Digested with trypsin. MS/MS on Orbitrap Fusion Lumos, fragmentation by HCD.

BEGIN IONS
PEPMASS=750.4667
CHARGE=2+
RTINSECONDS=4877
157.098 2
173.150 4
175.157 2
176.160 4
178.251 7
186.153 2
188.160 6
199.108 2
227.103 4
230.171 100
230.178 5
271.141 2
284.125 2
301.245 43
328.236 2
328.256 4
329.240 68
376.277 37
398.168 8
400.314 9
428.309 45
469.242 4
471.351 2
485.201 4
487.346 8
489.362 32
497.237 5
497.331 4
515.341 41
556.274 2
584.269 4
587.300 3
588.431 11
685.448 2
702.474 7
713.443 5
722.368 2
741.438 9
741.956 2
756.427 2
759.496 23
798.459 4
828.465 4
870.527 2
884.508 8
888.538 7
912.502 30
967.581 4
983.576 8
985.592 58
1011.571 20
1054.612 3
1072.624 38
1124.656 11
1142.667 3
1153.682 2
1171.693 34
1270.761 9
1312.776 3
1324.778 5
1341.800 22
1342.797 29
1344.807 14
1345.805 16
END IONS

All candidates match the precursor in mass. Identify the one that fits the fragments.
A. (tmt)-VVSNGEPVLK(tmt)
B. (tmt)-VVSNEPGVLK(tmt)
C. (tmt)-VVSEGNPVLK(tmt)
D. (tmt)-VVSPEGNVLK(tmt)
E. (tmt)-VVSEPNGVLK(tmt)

Choice D ((tmt)-VVSPEGNVLK(tmt)).

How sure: 0.99
Interpreted peaks: 199.108 [int. PE-CO], 227.103 [int. PE], 230.171 [whole tag], 271.141 [int. GNV], 284.125 [int. PEG], 301.245 [a1], 329.240 [b1], 376.277 [y1], 398.168 [int. PEGN], 400.314 [a2], 428.309 [b2], 471.351 [y2-H2O], 487.346 [a3], 489.362 [y2], 497.237 [int. PEGNV], 497.331 [b3-H2O], 515.341 [b3], 588.431 [y3], 685.448 [y4-NH3], 702.474 [y4], 713.443 [a5], 741.438 [b5], 741.956 [parent-NH3++], 759.496 [y5], 798.459 [b6], 870.527 [y6-H2O], 884.508 [a7], 888.538 [y6], 912.502 [b7], 967.581 [y7-H2O], 983.576 [a8], 985.592 [y7], 1011.571 [b8], 1054.612 [y8-H2O], 1072.624 [y8], 1124.656 [b9], 1153.682 [y9-H2O], 1171.693 [y9]